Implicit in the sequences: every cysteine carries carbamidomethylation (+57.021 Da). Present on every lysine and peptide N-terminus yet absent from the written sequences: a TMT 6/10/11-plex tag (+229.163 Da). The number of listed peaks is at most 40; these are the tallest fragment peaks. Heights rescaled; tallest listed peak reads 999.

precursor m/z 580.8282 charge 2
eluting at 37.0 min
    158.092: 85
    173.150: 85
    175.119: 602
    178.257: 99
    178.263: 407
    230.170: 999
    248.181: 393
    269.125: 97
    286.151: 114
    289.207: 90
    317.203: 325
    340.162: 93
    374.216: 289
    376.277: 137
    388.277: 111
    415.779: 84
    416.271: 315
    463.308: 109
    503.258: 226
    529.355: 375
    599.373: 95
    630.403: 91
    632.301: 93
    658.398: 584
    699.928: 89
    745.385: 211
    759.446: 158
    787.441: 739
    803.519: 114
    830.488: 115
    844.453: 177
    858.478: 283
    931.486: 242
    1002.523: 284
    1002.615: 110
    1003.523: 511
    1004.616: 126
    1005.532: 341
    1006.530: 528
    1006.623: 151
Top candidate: SVLEEAQR (prob. 99%)
Monoisotopic mass: 1159.6400 Da
Matched intensity: 59%
Cleavages seen: 7 of 7
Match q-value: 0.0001
Residues the ladder does not order: none
Fragment assignments:
mz,ion
158.092,y1-17
175.119,y1
230.170,cleaved tag
286.151,y2-17
289.207,a1
317.203,b1
374.216,y3
388.277,a2
416.271,b2
503.258,y4
529.355,b3
630.403,a4
632.301,y5
658.398,b4
745.385,y6
759.446,a5
787.441,b5
830.488,a6
844.453,y7
858.478,b6

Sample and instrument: Source organism: Cricetulus griseus. Digested with trypsin. Instrument = Orbitrap Fusion Lumos; fragmentation = HCD.